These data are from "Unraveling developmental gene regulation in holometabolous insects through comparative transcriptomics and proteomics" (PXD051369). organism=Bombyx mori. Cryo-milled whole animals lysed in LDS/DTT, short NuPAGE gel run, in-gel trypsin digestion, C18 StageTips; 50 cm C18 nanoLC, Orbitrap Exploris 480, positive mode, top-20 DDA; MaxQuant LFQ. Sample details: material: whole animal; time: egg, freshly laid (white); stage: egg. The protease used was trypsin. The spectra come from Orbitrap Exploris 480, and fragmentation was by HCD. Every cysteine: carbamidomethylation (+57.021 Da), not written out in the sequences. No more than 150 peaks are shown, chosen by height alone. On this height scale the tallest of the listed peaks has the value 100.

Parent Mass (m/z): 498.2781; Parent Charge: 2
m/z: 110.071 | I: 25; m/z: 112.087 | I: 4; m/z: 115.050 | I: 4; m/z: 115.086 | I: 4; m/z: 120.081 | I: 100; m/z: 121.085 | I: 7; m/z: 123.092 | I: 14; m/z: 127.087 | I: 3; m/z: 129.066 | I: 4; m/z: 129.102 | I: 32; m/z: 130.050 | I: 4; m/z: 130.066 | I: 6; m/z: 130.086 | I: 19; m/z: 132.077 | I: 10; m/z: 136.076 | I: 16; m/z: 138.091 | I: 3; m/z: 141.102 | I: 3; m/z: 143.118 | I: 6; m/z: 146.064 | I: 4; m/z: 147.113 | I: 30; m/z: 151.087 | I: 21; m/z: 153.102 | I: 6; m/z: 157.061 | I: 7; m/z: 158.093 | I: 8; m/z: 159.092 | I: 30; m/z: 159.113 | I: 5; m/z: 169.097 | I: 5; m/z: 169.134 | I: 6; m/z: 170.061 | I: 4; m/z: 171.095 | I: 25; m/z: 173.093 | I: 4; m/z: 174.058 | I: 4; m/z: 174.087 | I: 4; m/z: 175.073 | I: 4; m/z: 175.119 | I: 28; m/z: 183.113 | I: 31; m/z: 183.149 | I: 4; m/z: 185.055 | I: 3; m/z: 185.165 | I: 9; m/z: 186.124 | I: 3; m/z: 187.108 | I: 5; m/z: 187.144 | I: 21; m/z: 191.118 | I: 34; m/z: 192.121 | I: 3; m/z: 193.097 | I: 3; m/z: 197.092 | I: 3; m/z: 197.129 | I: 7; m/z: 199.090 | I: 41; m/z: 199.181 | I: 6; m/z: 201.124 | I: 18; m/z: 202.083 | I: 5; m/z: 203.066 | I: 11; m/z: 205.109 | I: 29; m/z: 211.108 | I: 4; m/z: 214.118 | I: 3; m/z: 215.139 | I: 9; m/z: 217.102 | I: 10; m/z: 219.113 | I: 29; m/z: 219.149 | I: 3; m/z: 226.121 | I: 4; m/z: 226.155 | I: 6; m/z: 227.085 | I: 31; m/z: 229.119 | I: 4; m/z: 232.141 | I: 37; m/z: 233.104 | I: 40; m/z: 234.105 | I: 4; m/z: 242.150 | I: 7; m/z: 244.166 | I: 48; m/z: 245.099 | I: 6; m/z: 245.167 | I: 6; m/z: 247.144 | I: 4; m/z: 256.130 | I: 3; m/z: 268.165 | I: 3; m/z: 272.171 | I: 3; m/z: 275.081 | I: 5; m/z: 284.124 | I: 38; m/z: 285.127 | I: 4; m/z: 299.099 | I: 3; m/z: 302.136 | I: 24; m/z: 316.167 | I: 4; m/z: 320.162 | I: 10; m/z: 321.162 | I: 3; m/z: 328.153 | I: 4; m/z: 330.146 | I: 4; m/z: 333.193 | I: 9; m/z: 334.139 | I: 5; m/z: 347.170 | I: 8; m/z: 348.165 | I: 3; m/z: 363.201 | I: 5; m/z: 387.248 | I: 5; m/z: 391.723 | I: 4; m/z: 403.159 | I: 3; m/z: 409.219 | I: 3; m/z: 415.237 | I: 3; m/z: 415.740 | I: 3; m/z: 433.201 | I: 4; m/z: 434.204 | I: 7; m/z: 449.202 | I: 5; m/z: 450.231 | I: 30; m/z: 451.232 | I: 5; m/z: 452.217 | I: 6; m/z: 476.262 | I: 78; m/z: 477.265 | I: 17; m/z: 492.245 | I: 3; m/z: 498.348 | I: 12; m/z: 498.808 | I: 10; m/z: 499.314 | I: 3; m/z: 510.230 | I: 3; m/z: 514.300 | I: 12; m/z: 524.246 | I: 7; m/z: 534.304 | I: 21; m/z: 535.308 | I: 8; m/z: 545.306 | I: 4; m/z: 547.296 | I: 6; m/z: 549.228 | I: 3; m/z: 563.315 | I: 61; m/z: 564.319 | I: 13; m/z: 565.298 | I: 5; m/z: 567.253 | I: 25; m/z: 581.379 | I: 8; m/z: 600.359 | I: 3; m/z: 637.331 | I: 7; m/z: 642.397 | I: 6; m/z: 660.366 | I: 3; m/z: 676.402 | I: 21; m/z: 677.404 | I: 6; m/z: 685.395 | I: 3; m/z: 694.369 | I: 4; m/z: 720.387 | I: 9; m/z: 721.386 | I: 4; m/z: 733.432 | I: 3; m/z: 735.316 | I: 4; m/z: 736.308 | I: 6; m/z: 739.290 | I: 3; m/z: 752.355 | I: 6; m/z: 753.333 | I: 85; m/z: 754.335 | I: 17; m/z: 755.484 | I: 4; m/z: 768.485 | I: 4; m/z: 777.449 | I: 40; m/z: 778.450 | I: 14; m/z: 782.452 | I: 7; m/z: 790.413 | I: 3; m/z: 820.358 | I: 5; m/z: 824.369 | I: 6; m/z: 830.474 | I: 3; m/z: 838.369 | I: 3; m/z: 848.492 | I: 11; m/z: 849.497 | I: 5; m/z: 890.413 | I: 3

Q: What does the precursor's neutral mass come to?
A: It comes to 994.542 Da, via (m/z − 1.00728) × 2.

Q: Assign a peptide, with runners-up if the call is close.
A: {"FATIISSTR": "high, 99%"}

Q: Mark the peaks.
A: 112.09 -> imm(R-NH3) | 120.08 -> imm(F) | 121.09 -> imm(F) M+1 | 158.09 -> y1-NH3 | 175.12 -> y1 | 191.12 -> a2 | 192.12 -> a2 M+1 | 217.10 -> y4-NH3 2+ | 219.11 -> b2 | 320.16 -> b3 | 321.16 -> b3 M+1 | 363.20 -> y3 | 415.24 -> b4-H2O | 415.74 -> y8-H2O 2+ | 433.20 -> y4-NH3 | 450.23 -> y4 | 451.23 -> y4 M+1 | 545.31 -> y5-H2O | 563.32 -> y5 | 564.32 -> y5 M+1 | 676.40 -> y6 | 677.40 -> y6 M+1 | 720.39 -> b7 | 721.39 -> b7 M+1 | 777.45 -> y7 | 778.45 -> y7 M+1 | 830.47 -> y8-H2O | 848.49 -> y8 | 849.50 -> y8 M+1